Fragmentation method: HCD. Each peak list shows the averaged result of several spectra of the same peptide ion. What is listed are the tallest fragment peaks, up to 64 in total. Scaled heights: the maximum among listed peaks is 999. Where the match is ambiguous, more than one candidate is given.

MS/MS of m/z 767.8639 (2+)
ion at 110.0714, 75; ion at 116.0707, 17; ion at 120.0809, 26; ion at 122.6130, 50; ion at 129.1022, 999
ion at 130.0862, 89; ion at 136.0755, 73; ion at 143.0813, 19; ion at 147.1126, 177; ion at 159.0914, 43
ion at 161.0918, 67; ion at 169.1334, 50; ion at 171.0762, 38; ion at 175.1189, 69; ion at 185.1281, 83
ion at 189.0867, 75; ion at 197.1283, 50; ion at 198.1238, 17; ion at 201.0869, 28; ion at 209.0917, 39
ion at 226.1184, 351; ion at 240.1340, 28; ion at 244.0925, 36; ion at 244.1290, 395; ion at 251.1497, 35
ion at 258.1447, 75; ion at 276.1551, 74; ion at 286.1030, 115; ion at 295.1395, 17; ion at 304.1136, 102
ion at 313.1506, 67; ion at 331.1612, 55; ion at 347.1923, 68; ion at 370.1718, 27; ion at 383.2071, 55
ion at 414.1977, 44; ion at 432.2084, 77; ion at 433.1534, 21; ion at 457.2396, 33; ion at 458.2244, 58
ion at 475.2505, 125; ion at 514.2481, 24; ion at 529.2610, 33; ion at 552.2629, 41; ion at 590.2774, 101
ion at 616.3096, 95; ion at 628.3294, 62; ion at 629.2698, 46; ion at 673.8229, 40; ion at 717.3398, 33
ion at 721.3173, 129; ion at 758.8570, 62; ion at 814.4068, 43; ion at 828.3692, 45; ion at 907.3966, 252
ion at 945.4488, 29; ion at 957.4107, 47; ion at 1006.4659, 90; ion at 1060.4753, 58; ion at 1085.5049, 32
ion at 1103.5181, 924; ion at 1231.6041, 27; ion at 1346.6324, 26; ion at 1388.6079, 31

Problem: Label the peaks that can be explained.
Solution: y1-H2O at 129.1022, y1-NH3 at 130.0862, y1 at 147.1126, Imm-W at 159.0914, a2 at 161.0918, internal PV-CO at 169.1334, b2-H2O at 171.0762, b2 at 189.0867, internal PV at 197.1283, internal AE at 201.0869, internal DQ at 244.0925, internal DK at 244.1290, y2-H2O at 258.1447, y2 at 276.1551, b3-H2O at 286.1030, b3 at 304.1136, internal SDK-H2O at 313.1506, internal SDK at 331.1612, y3 at 347.1923, internal PVW at 383.2071, b4-H2O at 414.1977, b4 at 432.2084, internal WMD at 433.1534, y4-H2O at 457.2396, y4-NH3 at 458.2244, y4 at 475.2505, internal PVWM at 514.2481, b5 at 529.2610, y9++ at 552.2629, y5 at 590.2774, y10++ at 616.3096, b6 at 628.3294, internal PVWMD at 629.2698, y11++ at 673.8229, y12++ at 717.3398, y6 at 721.3173, p-H2O++ at 758.8570, b7 at 814.4068, y7 at 907.3966, b8 at 945.4488, y8 at 1006.4659, b9 at 1060.4753, y9-H2O at 1085.5049, y9 at 1103.5181, y10 at 1231.6041, y11 at 1346.6324, b12 at 1388.6079

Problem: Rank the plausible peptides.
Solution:
1. TSDKPVWMDQAEK	99%

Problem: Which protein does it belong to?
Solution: Uncharacterized protein YbfA (ybfA, P0AAU2), residues 50 to 62.

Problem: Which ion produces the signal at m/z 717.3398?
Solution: At m/z 717.3398: y12++, corresponding to the last 12 residues (SDKPVWMDQAEK), charge 2+.